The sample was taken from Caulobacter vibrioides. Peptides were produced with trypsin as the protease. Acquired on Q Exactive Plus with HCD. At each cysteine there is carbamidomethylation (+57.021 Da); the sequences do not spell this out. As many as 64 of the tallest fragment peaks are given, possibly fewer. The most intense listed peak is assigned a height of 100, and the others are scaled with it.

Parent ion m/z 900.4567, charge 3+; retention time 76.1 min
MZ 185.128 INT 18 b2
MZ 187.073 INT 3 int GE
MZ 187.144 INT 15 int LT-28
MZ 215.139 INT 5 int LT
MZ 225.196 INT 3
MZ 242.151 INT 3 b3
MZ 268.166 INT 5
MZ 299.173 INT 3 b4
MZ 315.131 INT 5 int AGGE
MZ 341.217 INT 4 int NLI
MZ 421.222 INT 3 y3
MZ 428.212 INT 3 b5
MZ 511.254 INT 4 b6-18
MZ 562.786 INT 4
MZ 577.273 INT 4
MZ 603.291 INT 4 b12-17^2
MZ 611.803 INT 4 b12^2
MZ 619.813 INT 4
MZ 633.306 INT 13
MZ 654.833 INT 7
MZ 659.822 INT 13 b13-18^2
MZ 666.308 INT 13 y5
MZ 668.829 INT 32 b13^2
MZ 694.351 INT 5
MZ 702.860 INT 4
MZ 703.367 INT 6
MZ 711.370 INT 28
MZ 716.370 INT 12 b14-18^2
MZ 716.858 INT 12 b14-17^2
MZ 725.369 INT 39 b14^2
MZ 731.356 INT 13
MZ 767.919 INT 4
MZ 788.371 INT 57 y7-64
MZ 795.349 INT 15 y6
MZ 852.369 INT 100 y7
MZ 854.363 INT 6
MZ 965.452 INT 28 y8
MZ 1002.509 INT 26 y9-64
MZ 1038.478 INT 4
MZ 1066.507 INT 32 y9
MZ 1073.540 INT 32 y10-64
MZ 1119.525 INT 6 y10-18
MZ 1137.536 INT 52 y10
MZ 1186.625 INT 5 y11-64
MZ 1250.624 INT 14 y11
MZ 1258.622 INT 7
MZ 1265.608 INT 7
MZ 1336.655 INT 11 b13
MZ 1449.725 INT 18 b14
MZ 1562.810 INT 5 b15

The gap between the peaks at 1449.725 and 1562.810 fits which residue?
gap=113.085; residue=leucine or isoleucine (L/I); residue mass=113.084

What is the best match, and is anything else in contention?
LAGGETVQDHLTNLIATIGENMM[Oxidation]VR, fairly high; else LAGGETVQDHLTNLIATIGENM[Oxidation]MVR, very low

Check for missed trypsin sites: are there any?
No, none.

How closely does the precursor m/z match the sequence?
Theory gives m/z 900.4546; the error is then +2.4 ppm.

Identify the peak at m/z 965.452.
The ion at m/z 965.452 is y8, corresponding to the last 8 residues (IGENMMVR), charge 1+.

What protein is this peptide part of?
Elongation factor Ts (tsf, B8GWS2), residues 119 to 143.